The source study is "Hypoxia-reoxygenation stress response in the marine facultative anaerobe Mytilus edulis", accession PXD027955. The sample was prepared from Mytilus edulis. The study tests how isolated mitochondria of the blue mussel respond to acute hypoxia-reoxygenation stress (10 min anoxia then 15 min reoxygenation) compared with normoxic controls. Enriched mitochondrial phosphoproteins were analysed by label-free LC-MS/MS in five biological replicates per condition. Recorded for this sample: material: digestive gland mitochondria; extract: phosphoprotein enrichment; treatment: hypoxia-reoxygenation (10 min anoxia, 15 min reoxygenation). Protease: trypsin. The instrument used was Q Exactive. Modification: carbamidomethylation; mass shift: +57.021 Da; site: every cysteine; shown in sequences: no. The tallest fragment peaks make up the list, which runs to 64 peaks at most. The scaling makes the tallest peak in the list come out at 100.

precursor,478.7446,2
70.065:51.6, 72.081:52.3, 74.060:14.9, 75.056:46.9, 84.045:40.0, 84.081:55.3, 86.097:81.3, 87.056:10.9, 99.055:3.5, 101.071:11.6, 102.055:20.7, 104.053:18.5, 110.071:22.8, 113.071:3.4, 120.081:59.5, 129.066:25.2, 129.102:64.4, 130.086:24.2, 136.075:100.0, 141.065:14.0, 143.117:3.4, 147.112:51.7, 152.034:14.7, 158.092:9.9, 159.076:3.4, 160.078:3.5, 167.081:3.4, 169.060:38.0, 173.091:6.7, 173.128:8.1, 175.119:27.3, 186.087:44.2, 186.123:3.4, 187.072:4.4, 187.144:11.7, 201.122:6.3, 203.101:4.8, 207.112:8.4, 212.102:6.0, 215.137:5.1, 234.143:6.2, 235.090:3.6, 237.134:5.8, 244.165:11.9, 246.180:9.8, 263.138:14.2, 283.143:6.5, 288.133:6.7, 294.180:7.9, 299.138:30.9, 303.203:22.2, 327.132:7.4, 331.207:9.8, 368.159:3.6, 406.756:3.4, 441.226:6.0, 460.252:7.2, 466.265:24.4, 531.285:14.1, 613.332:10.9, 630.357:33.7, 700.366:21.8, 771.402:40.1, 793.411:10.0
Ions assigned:
m/z 147.112: y1
m/z 246.180: y2
m/z 303.203: y3
m/z 466.265: y4
m/z 613.332: y5
m/z 700.366: y6
m/z 771.402: y7
m/z 186.087: b2
m/z 129.102: y1-H2O
m/z 130.086: y1-NH3
m/z 441.226: y8-H2O^2
m/z 169.060: b2-NH3
m/z 327.132: b4-NH3
m/z 158.092: a2
m/z 141.065: internal AS-H2O
m/z 159.076: internal AS
m/z 368.159: internal FYG
m/z 72.081: imm. V
m/z 84.045: imm. Q-NH3
m/z 84.081: imm. K-NH3
m/z 101.071: imm. Q
m/z 120.081: imm. F
m/z 136.075: imm. Y
Best hit: GQASFYGVK - 0.99
Modifications: none | Molecular formula: C44H65N11O13 | Intensity explained: 55% | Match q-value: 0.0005 | Protein match: BTB domain-containing protein (MEDL_69109, A0A8S3VSS4) | Location: 502-510 | Protein's organism: Mytilus edulis | Precursor neutral mass: 955.475 Da